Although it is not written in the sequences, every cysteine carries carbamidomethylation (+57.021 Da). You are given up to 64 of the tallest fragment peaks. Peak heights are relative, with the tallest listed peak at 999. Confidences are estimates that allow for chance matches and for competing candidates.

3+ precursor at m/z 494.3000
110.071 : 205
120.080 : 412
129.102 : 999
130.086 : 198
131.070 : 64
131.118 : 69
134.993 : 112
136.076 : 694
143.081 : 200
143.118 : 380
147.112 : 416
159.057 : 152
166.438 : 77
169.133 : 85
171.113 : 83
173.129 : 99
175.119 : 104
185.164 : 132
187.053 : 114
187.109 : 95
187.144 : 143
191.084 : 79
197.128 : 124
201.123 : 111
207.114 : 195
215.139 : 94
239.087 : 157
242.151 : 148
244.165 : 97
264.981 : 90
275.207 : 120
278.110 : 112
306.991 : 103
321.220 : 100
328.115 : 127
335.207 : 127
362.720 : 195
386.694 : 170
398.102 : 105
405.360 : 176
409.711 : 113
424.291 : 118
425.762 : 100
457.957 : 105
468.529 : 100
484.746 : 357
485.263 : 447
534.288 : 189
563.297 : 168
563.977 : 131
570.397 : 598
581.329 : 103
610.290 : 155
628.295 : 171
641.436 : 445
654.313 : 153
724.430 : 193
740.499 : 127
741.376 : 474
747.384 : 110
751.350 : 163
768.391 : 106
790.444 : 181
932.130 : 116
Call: TKAPDDLVAPVVKK - 0.90
Theoretical neutral mass: 1479.8661 Da
Error: +8.2 ppm
Share of listed intensity explained: 32%
Source protein: U4/U6 small nuclear ribonucleoprotein Prp4 (PRPF4, O43172)
Labelled peaks: 129.102 (y1-H2O) | 130.086 (y1-NH3) | 147.112 (y1) | 275.207 (y2) | 321.220 (y6(2+)) | 328.115 (int PDD) | 424.291 (int PVVK) | 570.397 (y5) | 628.295 (b6) | 641.436 (y6) | 740.499 (y7) | 741.376 (b7)

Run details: The sample originates from Homo sapiens. Protein digestion was performed with trypsin. Method used for fragmentation: HCD.